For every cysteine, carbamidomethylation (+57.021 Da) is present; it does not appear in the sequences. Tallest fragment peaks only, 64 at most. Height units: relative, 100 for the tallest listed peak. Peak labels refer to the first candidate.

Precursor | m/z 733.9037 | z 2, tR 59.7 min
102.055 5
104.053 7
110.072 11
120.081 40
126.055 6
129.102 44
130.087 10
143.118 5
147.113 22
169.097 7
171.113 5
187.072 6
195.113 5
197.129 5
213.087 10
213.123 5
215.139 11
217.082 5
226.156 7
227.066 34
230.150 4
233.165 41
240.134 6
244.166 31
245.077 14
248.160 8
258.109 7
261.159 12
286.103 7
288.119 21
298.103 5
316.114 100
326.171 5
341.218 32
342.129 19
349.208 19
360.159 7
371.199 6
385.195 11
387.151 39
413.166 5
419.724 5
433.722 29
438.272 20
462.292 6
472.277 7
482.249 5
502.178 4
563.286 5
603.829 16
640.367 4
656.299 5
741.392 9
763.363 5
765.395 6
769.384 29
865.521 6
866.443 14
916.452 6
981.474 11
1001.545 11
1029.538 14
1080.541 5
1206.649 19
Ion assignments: y1 147.113 | y2 244.166 | y3 341.218 | y4 438.272 | y8 865.521 | y11 1206.649 | y11^2 603.829 | b2 261.159 | b8 916.452 | b9 1029.538 | y1-H2O 129.102 | y1-NH3 130.087 | y2-H2O 226.156 | a2 233.165 | a9 1001.545 | int. DEA-H2O 298.103 | int. DEA 316.114 | int. LPD 326.171 | int. PDE 342.129 | int. PDEA 413.166 | int. PDEARS 656.299 | imm E 102.055 | imm F 120.081
Ranking: {"FLPDEARSLPPPK": 0.99}
Modifications: none
Mass error: -0.0 ppm
Bonds covered: 7 of 12
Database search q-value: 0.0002
Protein's organism: Mus musculus
Precursor neutral mass: 1465.793 Da

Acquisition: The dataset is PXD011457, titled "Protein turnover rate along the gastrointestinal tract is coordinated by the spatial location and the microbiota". Source organism: Mus musculus. Recorded for this sample: fraction: SAX fraction pH 11. Digestion enzyme: trypsin. Fragmentation type: HCD.